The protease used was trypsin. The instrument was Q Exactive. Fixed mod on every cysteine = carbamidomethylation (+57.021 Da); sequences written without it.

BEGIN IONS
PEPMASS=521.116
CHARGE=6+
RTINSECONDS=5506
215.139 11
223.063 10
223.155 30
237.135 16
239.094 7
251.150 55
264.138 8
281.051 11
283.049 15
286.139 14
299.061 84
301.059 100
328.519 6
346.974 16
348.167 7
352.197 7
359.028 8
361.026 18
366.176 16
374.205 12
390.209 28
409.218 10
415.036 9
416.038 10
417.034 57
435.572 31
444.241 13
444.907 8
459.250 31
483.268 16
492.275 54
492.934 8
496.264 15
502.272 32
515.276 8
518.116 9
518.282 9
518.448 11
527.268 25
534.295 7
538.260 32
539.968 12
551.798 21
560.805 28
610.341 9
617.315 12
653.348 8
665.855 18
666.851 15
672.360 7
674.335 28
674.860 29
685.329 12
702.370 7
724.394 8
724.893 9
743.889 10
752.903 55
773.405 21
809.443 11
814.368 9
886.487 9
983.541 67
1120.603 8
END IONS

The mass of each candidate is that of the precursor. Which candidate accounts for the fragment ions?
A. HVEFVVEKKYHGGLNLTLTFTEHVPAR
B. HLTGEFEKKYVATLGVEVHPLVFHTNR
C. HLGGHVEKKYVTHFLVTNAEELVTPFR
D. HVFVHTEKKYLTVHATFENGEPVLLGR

HLTGEFEKKYVATLGVEVHPLVFHTNR, labeled B. Number of matched b and y ions: 2 for A, 29 for B, 3 for C and 2 for D.

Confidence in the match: almost certain, 99%
Assigned peaks: {"int. LT": 215.139, "a2": 223.155, "int. VH": 237.135, "b2": 251.150, "y4^2+": 264.138, "int. GVE": 286.139, "y8^3+": 328.519, "int. EVH-18": 348.167, "b3": 352.197, "int. EVH": 366.176, "y9^3+": 374.205, "y3": 390.209, "b4": 409.218, "b11^3+": 444.907, "y12^3+": 483.268, "y8^2+": 492.275, "b13^3+": 502.272, "parent-18^6+": 518.116, "parent-17^6+": 518.282, "parent-17^6+ iso1": 518.448, "y4": 527.268, "b5": 538.260, "y9-18^2+": 551.798, "y9^2+": 560.805, "y10^2+": 610.341, "b10^2+": 617.315, "y11-18^2+": 665.855, "b11^2+": 666.851, "y5": 674.335, "y11^2+": 674.860, "b6": 685.329, "b12^2+": 702.370, "y12^2+": 724.394, "y12^2+ iso1": 724.893, "b13-18^2+": 743.889, "b13^2+": 752.903, "y6": 773.405, "b14^2+": 809.443, "b7": 814.368, "y7": 886.487, "y8": 983.541, "y9": 1120.603}